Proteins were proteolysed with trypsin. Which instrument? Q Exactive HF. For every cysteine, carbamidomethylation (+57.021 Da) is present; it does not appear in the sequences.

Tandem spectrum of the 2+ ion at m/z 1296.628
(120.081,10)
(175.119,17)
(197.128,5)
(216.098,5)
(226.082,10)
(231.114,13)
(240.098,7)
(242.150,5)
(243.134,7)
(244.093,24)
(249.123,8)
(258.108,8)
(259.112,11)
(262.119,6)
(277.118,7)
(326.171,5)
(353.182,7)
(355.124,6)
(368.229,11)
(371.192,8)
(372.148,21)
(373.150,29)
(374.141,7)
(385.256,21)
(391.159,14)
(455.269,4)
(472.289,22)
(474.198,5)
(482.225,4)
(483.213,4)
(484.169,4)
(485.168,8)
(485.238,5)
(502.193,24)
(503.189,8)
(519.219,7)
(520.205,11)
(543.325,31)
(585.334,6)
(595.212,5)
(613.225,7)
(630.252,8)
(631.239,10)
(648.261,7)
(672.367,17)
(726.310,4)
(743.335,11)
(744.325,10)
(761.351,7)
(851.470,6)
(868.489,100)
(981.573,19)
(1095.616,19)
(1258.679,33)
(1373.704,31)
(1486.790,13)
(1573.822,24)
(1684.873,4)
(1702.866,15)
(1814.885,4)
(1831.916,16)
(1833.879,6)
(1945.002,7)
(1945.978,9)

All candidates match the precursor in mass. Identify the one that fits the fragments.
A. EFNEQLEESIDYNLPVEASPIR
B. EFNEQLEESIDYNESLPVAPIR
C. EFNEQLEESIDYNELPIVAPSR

A, peptide EFNEQLEESIDYNLPVEASPIR.

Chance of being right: 0.99
Labelled peaks: 120.081 Imm-F, 175.119 y1, 197.128 internal PV, 216.098 internal NE-CO, 226.082 internal NE-H2O, 240.098 internal EQ-H2O, 242.150 internal QL, 243.134 internal LE, 244.093 internal NE, 249.123 a2, 258.108 internal EQ, 262.119 internal FN, 277.118 b2, 326.171 internal PVE, 353.182 internal EQL-H2O, 368.229 y3-NH3, 371.192 internal EQL, 372.148 internal NEQ, 373.150 b3-H2O, 385.256 y3, 391.159 b3, 472.289 y4, 485.238 internal NEQL, 502.193 b4-H2O, 519.219 internal FNEQ, 520.205 b4, 543.325 y5, 630.252 b5-H2O, 631.239 b5-NH3, 648.261 b5, 672.367 y6, 743.335 b6-H2O, 744.325 b6-NH3, 761.351 b6, 851.470 y8-NH3, 868.489 y8, 981.573 y9, 1095.616 y10, 1258.679 y11, 1373.704 y12, 1486.790 y13, 1573.822 y14, 1702.866 y15, 1814.885 y16-NH3, 1831.916 y16, 1945.002 y17